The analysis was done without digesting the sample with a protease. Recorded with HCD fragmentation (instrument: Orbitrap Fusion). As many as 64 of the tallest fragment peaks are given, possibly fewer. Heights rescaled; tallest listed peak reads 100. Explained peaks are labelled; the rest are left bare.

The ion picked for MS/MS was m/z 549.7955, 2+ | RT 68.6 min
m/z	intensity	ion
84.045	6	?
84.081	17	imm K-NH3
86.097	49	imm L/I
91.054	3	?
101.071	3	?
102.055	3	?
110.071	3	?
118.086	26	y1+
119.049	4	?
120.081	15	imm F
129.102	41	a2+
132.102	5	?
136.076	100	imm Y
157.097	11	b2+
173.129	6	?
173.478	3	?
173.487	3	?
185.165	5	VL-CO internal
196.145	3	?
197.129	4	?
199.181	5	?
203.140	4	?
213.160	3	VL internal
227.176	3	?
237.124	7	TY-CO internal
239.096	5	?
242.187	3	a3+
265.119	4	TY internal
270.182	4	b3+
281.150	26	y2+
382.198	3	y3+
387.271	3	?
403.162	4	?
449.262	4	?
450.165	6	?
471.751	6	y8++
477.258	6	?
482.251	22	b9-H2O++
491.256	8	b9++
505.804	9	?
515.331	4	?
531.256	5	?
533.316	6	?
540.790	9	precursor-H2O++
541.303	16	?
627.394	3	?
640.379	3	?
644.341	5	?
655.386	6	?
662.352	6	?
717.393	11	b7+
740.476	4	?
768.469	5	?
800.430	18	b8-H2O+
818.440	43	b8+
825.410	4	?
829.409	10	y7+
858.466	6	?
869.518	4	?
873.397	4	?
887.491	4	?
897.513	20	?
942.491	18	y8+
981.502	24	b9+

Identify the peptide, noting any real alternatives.
GVLKDGFTYV
Estimated confidence: 99%

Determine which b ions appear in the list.
b2, b3, b7, b8 and b9.

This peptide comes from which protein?
N-alpha-acetyltransferase 60 (NAA60, Q9H7X0), residues 169 to 178.